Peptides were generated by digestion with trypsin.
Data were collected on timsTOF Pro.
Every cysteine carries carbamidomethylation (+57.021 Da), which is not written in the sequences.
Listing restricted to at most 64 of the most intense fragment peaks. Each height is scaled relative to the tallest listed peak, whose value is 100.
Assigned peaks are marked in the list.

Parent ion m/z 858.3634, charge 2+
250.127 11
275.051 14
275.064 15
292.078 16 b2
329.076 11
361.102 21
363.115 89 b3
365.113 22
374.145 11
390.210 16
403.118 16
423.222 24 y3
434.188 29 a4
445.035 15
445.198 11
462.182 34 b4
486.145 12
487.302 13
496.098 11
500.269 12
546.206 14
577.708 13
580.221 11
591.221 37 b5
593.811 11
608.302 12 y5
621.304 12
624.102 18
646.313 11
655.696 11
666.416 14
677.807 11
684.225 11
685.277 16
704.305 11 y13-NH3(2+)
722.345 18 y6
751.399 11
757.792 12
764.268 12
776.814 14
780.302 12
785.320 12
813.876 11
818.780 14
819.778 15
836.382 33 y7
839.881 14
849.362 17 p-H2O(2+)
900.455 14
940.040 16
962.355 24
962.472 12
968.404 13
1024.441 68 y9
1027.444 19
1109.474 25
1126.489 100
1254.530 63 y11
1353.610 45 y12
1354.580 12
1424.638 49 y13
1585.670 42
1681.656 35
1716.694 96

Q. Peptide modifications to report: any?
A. No modifications to list.

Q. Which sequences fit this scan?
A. MCAVETGMNNNAFEK
Reliability: confident, 99%

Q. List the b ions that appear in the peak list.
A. b2, b3, b4 and b5.

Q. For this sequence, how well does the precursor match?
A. Compared with the calculated m/z (858.3629), the error amounts to +0.5 ppm.

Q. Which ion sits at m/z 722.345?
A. You are looking at y6 at m/z 722.345, which corresponds to the last 6 residues (NNAFEK), charge 1+.

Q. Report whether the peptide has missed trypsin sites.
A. No, none.